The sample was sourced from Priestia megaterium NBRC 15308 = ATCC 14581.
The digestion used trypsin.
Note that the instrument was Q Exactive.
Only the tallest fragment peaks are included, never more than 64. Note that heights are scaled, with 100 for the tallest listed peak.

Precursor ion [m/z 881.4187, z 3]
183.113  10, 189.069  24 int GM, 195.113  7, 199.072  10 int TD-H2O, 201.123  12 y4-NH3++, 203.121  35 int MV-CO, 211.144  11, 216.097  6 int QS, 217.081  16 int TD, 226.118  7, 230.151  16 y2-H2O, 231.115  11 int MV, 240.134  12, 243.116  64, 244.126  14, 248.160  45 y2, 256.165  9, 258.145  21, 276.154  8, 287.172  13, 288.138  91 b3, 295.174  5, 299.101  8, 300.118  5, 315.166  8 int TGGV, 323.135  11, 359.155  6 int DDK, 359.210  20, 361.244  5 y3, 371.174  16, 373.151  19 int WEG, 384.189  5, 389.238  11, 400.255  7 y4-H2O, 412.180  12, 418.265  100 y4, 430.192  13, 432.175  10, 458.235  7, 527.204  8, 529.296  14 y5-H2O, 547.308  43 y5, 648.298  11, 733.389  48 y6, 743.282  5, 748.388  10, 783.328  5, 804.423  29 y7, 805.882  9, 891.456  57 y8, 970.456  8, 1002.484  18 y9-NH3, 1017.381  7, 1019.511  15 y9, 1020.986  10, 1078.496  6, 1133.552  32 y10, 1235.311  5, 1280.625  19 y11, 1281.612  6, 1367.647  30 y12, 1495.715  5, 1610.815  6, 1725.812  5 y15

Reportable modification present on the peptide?
None.

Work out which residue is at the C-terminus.
Lysine (K)

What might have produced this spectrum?
VGMVTDTGGVDDKSFNQSAWEGLTK (99%)

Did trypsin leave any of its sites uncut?
The peptide has 1, after K13.